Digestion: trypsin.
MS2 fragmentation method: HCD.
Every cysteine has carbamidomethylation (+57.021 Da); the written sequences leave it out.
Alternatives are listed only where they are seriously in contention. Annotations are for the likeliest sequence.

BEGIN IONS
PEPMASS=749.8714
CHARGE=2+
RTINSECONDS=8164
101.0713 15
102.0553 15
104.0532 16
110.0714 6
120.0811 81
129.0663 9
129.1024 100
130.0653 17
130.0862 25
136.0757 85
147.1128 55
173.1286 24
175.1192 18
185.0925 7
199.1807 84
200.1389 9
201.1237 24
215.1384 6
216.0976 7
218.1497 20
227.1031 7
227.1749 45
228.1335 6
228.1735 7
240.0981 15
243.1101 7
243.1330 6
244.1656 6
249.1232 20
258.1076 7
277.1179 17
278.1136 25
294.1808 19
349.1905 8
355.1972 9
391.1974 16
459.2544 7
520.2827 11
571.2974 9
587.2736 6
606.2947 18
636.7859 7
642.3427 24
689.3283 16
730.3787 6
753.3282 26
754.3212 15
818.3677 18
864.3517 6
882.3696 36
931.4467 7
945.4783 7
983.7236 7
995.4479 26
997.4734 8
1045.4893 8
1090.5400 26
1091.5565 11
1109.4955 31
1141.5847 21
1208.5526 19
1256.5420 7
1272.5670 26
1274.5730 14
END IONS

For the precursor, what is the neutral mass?
1497.728 Da [(m/z − 1.00728) × 2].

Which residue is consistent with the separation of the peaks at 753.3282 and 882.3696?
For a gap of 129.0414, the match is glutamate (E), with residue mass 129.0426.

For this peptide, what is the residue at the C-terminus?
Lysine, symbol K.

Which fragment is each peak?
147.1128 (y_1) | 218.1497 (y_2) | 349.1905 (y_3) | 606.2947 (y_5) | 753.3282 (y_6) | 882.3696 (y_7) | 995.4479 (y_8) | 1109.4955 (y_9) | 1272.5670 (y_10) | 636.7859 (y_10²⁺) | 227.1749 (b_2) | 129.1024 (y_1-H2O) | 130.0862 (y_1-NH3) | 200.1389 (y_2-H2O) | 201.1237 (y_2-NH3) | 689.3283 (y_6-CH4SO) | 818.3677 (y_7-CH4SO) | 864.3517 (y_7-H2O) | 199.1807 (a_2) | 215.1384 (int LE-CO) | 228.1335 (int NL) | 240.0981 (int EQ-H2O) | 243.1330 (int LE) | 258.1076 (int EQ) | 278.1136 (int YN) | 391.1974 (int LYN) | 101.0713 (immonium Q) | 102.0553 (immonium E) | 104.0532 (immonium M) | 136.0757 (immonium Y)

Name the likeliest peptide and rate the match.
LLYNLEM[+15.9949]EQMAK - high, 99%

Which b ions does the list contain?
b2.